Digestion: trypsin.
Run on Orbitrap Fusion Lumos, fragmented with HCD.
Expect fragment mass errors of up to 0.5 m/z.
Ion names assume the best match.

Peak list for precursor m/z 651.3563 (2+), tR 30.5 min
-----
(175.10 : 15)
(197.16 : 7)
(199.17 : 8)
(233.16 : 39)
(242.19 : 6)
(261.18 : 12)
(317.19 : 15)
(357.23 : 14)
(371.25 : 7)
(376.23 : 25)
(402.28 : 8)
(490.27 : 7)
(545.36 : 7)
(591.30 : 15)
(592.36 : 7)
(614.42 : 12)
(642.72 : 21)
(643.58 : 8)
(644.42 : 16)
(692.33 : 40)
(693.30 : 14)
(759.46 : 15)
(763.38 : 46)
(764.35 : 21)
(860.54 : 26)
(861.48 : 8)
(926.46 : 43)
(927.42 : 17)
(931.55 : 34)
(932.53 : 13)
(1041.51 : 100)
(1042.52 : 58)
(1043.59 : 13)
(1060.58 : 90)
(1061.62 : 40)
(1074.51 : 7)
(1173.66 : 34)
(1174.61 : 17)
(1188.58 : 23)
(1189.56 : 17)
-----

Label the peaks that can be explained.
| m/z | ion |
|---|---|
| 1060.58 | y10+ |
| 1061.62 | y10+ isotope |
| 931.55 | y9+ |
| 1173.66 | y11+ |
| 860.54 | y8+ |
| 642.72 | p-H2O++ |
| 1174.61 | y11+ isotope |
| 644.42 | y6+ |
| 759.46 | y7+ |
| 175.10 | y1+ |
| 317.19 | y3+ |
| 932.53 | y9+ isotope |
| 861.48 | y8+ isotope |
| 545.36 | y5+ |
| 371.25 | b3+ |
| 242.19 | b2+ |

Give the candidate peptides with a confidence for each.
KIEATDVLDAAR [confident, 99%]